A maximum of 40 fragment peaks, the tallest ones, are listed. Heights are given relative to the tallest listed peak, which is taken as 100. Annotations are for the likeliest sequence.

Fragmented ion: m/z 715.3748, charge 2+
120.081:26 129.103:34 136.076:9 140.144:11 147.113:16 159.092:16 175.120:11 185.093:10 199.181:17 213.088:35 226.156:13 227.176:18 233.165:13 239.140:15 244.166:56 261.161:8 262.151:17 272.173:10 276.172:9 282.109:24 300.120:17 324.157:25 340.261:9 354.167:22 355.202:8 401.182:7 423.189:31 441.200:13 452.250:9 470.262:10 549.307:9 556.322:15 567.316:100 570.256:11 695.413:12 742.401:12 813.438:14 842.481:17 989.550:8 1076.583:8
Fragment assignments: immonium F at 120.081, y1-H2O at 129.103, y1 at 147.113, internal-PD-CO at 185.093, internal-PD at 213.088, y2-H2O at 226.156, b2 at 239.140, y2 at 244.166, internal-FK at 276.172, internal-PDS-H2O at 282.109, internal-PDS at 300.120, internal-PPE at 324.157, b3 at 354.167, y3-H2O at 355.202, b4-H2O at 423.189, b4 at 441.200, y4-H2O at 452.250, y4 at 470.262, y5-H2O at 549.307, y5 at 567.316, b5-H2O at 570.256, y6 at 695.413, y7 at 842.481, y8 at 989.550, y9 at 1076.583
Potential peptides:
* (fo)-LPDSFFKPPEPK (very likely)
Chemical formula: C69H100N14O19
Calculated mass: 1428.7289 Da
Precursor mass error: +4.3 ppm
Backbone bonds with an ion: 9 of 11
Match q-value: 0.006
Observed mass: 1428.735 Da
Order not fixed by the main ion series: L1-P2, P9-E10

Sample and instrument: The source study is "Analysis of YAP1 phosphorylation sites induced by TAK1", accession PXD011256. Species: Homo sapiens. The sample: strain: HEK293T; material: cells; genotype: Flag-YAP with HA-TAK1 kinase-dead overexpression; extract: anti-Flag immunoprecipitate (YAP). Digestion protease: trypsin. Instrument: LTQ Orbitrap Elite, HCD.